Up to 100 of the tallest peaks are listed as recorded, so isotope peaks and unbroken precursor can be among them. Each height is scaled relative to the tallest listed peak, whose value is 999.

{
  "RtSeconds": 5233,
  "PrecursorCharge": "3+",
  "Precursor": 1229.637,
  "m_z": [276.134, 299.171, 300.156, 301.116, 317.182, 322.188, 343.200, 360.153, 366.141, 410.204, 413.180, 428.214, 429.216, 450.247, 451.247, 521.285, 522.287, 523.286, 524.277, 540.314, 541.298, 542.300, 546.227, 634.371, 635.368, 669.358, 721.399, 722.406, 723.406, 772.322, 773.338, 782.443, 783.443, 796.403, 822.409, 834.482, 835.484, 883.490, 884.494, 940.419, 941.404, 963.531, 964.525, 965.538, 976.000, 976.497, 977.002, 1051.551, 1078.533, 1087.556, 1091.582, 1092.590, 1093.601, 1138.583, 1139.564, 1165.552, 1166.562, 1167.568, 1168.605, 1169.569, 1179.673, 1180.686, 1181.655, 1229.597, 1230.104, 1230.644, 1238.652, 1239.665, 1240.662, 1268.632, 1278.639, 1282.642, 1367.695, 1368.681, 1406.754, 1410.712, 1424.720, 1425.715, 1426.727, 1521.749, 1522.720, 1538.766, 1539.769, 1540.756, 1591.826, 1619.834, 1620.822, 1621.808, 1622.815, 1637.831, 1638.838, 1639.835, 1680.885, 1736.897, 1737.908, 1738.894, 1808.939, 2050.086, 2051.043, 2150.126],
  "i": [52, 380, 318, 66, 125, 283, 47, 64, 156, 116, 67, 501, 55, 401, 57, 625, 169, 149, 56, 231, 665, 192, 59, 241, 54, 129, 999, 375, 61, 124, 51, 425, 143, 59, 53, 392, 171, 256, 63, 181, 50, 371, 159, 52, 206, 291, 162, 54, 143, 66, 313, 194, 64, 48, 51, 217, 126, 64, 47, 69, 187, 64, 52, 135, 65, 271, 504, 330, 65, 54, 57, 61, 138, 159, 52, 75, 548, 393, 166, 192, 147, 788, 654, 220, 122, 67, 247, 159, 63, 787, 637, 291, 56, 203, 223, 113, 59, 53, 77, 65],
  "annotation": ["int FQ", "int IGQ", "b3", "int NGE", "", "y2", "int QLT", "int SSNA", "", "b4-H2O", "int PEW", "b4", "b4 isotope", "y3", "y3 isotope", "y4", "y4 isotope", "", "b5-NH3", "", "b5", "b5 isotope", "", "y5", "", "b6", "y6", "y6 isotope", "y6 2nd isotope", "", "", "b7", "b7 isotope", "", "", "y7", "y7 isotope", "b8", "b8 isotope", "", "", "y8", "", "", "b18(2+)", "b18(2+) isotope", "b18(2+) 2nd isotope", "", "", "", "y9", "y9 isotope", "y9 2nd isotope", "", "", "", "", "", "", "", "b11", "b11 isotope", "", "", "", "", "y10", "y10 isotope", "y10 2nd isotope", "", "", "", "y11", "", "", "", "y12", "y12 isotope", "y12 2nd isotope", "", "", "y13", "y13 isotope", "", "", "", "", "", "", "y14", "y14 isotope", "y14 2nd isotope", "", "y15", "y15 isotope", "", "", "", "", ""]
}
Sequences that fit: {"[Acetyl]-SIGQLQLTKPAPEWSSNAVVNGEFQEISLAQFR": "99%"}
Modified residues: acetylation on the N-terminus
Calculated monoisotopic mass: 3685.8740 Da
Explained intensity: 75%
Cleavages seen: 21 of 32
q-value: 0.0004
Protein: Thioredoxin peroxidase (DPMN_083120, A0A9D4BHY5)
Residues: 2-34
Taxon: Dreissena polymorpha
Neutral mass: 3685.889 Da
Order not fixed by the main ion series: S1-G3, K9-A11, P12-A18, F32-R33

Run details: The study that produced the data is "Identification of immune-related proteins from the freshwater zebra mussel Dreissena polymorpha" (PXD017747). Sample from Dreissena polymorpha. The study looks for immune proteins of the zebra mussel Dreissena polymorpha by exposing pooled hemolymph ex vivo for 4 h to the protozoan Cryptosporidium parvum or to RNA poly I:C (a virus mimic), against unexposed controls. Hemocytes and plasma were analysed separately by label-free shotgun proteomics, with five replicates per condition and compartment. Digest: trypsin. Instrument used: Q Exactive HF.